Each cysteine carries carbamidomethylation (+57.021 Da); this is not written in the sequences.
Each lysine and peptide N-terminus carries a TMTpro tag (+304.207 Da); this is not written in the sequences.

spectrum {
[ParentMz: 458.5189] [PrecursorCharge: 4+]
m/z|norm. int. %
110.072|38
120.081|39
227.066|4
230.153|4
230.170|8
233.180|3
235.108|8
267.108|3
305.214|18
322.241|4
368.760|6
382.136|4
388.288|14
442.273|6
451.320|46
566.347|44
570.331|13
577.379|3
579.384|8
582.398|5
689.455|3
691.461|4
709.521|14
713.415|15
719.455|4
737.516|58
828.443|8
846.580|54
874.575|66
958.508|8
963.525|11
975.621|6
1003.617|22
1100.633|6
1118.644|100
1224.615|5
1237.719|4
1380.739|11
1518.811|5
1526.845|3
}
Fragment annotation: y1 +K 451.320 | y2 +D 566.347 | y3 +F 713.415 | y4 +D 828.443 | b1 +K 737.516 | b2 +H 874.575 | b3 +E 1003.617 | b4 +D 1118.644 | b6 +FD 1380.739 | b4-H2O 1100.633 | a1 709.521 | a2 846.580 | a3 975.621 | int. HE 267.108 | int. HED 382.136 | H immonium 110.072 | F immonium 120.081 | cleaved tag 305.214
Ranked matches:
1) KHEDFDK: firm
PTMs: only the fixed ones
Chemical formula: C64[13C]21H134N14[15N]6O23
Error: +0.4 ppm
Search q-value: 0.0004
Species: Python bivittatus
Measured neutral mass: 1830.046 Da
Order not fixed by the main ion series: none

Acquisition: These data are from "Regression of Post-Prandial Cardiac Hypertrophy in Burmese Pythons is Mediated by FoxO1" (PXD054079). The sample is from Python bivittatus. Sample conditions: material: heart ventricle tissue; mixed: pooled feeding timepoints (TMT multiplex). Enzyme: trypsin. The instrument was Q Exactive HF-X. Fragments with a clear isotope pattern were recalculated as singly charged ions.